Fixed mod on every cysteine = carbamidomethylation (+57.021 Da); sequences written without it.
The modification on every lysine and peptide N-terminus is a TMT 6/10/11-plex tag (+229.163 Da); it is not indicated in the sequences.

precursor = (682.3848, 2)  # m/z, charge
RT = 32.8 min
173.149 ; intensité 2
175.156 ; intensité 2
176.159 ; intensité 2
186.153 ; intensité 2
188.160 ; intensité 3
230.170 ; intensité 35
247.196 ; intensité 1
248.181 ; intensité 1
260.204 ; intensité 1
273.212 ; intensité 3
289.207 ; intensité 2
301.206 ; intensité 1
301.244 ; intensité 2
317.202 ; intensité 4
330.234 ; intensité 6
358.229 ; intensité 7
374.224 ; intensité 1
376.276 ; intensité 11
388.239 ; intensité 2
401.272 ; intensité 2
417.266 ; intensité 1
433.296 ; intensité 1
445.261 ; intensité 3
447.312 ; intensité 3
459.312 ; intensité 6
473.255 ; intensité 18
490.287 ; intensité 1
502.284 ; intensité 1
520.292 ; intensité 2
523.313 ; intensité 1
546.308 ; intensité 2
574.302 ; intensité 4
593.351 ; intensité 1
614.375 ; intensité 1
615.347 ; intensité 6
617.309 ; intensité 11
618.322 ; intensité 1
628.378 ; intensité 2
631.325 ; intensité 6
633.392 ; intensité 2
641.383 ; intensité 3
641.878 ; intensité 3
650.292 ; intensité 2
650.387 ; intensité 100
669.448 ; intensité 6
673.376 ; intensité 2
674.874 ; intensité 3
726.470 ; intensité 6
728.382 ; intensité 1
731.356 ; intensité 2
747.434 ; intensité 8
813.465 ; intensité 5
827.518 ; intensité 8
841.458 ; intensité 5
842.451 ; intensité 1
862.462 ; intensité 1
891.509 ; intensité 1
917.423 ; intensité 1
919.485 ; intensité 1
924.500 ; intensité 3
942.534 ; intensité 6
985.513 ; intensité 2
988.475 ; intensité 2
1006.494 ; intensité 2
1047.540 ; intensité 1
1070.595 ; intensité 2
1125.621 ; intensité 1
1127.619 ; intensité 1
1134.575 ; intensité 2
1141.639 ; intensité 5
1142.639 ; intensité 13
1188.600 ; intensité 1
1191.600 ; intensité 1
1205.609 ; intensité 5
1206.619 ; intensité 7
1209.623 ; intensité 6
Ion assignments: y1 +K (376.276), y2 +M(ox) (523.313), y6 (891.509), b1 +Q (358.229), b2 +D (473.255), b3 +T (574.302), b4 +G (631.325), b5 +P (728.382), b6 +L (841.458), y2-CH4SO (459.312), y4-CH4SO (669.448), y5-CH4SO (726.470), y6-CH4SO (827.518), b7-CH4SO (924.500), a1 (330.234), a2 (445.261), a3 (546.308), a6 (813.465), parent-CH4SO²⁺ (650.387), parent-H2O²⁺ (673.376), tag ion (230.170)
Best hit: QDTGPLM(ox)K
Estimated confidence: almost certain
Modified residues: oxidation on M7 | Explained intensity: 61% | Backbone bonds with an ion: 7 of 7 | Observed mass: 1362.755 Da | Residues whose order the peaks leave open: none

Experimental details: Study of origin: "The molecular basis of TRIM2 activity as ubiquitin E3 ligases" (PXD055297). Species listed for the study: Homo sapiens and Mus musculus. Recorded for this sample: method: TMT isobaric labelling, high pH reversed-phase fractionation, nanoLC-MS/MS DDA; fraction: fraction 11. The digesting enzyme was trypsin. Fragmentation method: HCD.